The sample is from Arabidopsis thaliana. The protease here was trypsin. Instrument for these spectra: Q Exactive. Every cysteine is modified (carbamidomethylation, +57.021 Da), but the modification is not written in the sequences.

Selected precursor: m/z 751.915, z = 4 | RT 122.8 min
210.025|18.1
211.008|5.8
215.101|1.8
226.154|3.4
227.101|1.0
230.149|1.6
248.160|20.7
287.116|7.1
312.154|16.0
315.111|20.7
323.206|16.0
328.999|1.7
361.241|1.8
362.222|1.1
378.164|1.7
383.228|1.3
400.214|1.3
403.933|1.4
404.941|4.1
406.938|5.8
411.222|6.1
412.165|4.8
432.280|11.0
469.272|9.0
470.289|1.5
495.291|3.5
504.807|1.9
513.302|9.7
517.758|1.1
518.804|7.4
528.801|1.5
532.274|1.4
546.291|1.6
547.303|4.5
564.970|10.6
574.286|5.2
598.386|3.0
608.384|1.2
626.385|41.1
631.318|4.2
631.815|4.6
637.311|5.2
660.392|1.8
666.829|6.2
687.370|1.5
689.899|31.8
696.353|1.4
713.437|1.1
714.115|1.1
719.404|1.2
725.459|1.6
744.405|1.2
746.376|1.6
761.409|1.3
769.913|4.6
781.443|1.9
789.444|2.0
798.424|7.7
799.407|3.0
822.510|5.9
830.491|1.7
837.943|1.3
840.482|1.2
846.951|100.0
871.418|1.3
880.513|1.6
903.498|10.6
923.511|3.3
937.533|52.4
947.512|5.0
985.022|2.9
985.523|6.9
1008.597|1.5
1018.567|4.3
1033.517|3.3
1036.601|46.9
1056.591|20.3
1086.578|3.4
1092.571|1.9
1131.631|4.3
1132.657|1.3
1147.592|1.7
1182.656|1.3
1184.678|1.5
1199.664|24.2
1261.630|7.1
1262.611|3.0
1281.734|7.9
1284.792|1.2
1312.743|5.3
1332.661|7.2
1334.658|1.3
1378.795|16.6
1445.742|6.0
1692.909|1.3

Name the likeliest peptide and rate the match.
GVDKLIPVDVYLPGCPPKPEAVIDAITK
Confidence in the match: very strong, 99%

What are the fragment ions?
215.101  VD internal
226.154  PK internal
227.101  PE internal
230.149  y2-H2O
248.160  y2
312.154  PVD internal
315.111  PGC internal
323.206  PPK internal
361.241  y3
362.222  b7 2+
378.164  DVY internal
400.214  b4
411.222  PVDV internal
412.165  PGCP internal
432.280  y4
469.272  b9 2+
495.291  b5-H2O
513.302  b5
518.804  b10 2+
528.801  y10 2+
547.303  y5
564.970  y16 3+
574.286  PVDVY internal
598.386  a6
626.385  b6
637.311  PGCPPK internal
660.392  y6
687.370  PVDVYL internal
689.899  y13 2+
761.409  y21 3+
769.913  y14 2+
798.424  y15 2+
822.510  b8
830.491  y8
837.943  y16-H2O 2+
846.951  y16 2+
903.498  y17 2+
937.533  b9
985.022  y18 2+
1036.601  b10
1056.591  y10
1184.678  y11
1199.664  b11
1281.734  y12
1312.743  b12
1378.795  y13
1692.909  y16

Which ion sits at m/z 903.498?
Identity of m/z 903.498: y17 2+ - the last 17 residues (LPGCPPKPEAVIDAITK), charge 2+.

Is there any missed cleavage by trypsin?
1, after K4.